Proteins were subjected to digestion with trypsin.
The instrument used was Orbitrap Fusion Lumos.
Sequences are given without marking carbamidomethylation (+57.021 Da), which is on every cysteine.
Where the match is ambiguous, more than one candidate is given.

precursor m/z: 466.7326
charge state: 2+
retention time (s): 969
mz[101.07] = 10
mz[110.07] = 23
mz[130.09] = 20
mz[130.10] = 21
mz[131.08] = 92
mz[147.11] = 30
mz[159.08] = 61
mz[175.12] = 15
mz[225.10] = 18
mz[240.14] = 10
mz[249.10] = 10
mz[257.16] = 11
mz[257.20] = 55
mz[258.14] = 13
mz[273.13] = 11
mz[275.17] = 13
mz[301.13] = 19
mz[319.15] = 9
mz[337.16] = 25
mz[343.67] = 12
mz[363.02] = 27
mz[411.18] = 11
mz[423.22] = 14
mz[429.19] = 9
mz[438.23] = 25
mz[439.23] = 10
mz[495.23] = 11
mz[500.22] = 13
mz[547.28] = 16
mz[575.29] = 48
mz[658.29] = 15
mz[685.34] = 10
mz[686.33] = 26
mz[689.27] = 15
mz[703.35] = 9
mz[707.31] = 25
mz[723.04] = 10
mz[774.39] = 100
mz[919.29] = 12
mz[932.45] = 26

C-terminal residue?
It is lysine (K).

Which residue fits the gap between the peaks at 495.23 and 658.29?
The match is tyrosine (Y): gap 163.06, residue mass 163.06.

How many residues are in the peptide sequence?
A total of 8 residues.

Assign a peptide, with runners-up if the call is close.
SAAQHYQK (prob. 99%)

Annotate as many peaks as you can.
101.07 = immonium Q, 110.07 = immonium H, 130.09 = y(1)-NH3, 131.08 = a(2), 147.11 = y(1), 159.08 = b(2), 257.16 = y(2)-H2O, 258.14 = y(2)-NH3, 273.13 = int(HY-CO), 275.17 = y(2), 301.13 = int(HY), 337.16 = int(AQH), 343.67 = y(5)-NH3^2, 423.22 = y(7)^2, 429.19 = int(QHY), 438.23 = y(3), 495.23 = b(5), 500.22 = int(AQHY), 575.29 = y(4), 658.29 = b(6), 686.33 = y(5)-NH3, 703.35 = y(5), 774.39 = y(6)

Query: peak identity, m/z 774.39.
The peak at m/z 774.39 is y(6): the last 6 residues (AQHYQK), charge 1+.